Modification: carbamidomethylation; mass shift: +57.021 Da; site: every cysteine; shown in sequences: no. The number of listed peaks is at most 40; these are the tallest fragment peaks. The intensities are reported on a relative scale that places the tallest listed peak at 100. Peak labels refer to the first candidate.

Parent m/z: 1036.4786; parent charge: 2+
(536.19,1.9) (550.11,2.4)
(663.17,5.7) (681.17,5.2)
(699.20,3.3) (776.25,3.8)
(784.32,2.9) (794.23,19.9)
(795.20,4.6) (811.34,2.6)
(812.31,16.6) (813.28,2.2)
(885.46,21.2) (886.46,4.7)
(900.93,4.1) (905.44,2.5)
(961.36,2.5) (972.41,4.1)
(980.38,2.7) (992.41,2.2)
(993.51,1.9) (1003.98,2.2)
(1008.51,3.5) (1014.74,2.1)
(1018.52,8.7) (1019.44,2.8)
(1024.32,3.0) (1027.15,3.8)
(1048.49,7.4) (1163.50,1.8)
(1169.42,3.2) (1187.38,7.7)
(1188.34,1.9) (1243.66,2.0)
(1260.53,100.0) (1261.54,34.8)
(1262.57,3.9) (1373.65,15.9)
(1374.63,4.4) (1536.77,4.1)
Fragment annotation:
885.46: y8
1048.49: y9 +Y
1163.50: y10 +D
1260.53: y11 +P
1373.65: y12 +L
1536.77: y13 +Y
536.19: b5
699.20: b6 +Y
812.31: b7 +L
1024.32: b9 +PD
1187.38: b10 +Y
681.17: b6-H2O
794.23: b7-H2O
1169.42: b10-H2O
784.32: a7
813.28: b7 iso1
886.46: y8 iso1
1188.34: b10 iso1
1261.54: y11 iso1
1374.63: y12 iso1
Ranking:
1. MSN[+0.9840]SDYLPDYPLNSDLVK, 80%
2. something else, 20%
Precursor neutral mass: 2070.943 Da

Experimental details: Sample details: run type: standard; material: synthetic tryptic peptide pool. Spectra from Orbitrap Fusion ETD, fragmentation method CID. Fragment masses are of low resolution, good to about 0.5 m/z. No biological sample was used; the peptides were synthesised.